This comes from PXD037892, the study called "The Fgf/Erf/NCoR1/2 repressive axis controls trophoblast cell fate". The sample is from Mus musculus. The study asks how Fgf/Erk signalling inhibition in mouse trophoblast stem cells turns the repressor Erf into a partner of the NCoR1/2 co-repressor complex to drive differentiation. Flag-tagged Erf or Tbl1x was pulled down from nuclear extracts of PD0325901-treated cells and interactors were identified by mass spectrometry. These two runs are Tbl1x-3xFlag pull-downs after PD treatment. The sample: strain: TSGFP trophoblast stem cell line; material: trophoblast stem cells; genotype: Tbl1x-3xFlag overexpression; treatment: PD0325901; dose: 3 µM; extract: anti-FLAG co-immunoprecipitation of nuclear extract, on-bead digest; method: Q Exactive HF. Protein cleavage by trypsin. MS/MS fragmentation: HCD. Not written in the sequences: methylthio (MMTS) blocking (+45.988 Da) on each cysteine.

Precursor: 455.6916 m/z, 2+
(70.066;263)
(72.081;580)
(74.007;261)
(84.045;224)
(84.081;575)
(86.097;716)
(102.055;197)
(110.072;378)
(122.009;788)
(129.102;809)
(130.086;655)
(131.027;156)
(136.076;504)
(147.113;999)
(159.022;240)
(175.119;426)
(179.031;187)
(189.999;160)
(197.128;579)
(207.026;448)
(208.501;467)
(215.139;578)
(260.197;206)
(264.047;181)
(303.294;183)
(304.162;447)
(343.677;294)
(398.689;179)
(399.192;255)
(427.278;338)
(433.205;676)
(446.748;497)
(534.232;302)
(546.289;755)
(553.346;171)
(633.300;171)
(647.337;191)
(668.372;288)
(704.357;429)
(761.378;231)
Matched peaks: y1+ 175.119, y2+ 304.162, y3+ 433.205, y4+ 546.289, y5+ 647.337, y6+ 704.357, y7+ 761.378, b2+ 207.026, b3+ 264.047, y6-H2O++ 343.677, a1+ 122.009, a2+ 179.031, Imm-E-H2O 84.045, Imm-L/I 86.097, Imm-E 102.055
Proposed sequence: CGGTLEER
Certainty: 0.99
Other candidates: none in contention
Molecular formula: C34H59N11O14S2 | Calculated monoisotopic mass: 909.3684 Da | Mass error: +0.2 ppm | Explained intensity: 39% | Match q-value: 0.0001 | Protein: Splicing factor 3A subunit 3 (Sf3a3, Q9D554) | Protein's organism: Mus musculus | Measured neutral mass: 909.369 Da | Residues whose order the peaks leave open: none